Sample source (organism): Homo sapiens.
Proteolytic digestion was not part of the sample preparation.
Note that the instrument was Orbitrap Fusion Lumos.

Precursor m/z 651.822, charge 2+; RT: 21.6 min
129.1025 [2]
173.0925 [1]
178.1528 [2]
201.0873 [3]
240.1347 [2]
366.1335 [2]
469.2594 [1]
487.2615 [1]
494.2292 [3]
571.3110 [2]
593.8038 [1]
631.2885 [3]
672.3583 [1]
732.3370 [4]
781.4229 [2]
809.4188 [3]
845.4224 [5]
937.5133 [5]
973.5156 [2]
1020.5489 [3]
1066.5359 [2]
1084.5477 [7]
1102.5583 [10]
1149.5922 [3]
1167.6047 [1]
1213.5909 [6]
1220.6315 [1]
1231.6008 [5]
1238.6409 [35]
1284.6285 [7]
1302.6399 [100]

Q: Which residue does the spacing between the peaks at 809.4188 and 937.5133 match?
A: Gap 128.0945: lysine (K), residue mass 128.0950.

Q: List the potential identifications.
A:
  AEEKLTHKM(ox)EA (99%)

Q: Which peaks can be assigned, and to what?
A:
  366.1335 y3
  494.2292 y4
  631.2885 y5
  732.3370 y6
  845.4224 y7
  973.5156 y8
  487.2615 y8(2+)
  1102.5583 y9
  1231.6008 y10
  201.0873 b2
  571.3110 b5
  672.3583 b6
  809.4188 b7
  937.5133 b8
  469.2594 b8(2+)
  1084.5477 b9
  1213.5909 b10
  1167.6047 y10-CH4SO
  1020.5489 b9-CH4SO
  1066.5359 b9-H2O
  1149.5922 b10-CH4SO
  173.0925 a2
  781.4229 a7
  1302.6399 parent

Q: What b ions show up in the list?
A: b2, b5, b6, b7, b8, b9 and b10.

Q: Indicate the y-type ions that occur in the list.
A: y3, y4, y5, y6, y7, y8, y9 and y10.

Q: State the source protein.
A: Stathmin (STMN1, P16949), residues 97 to 107.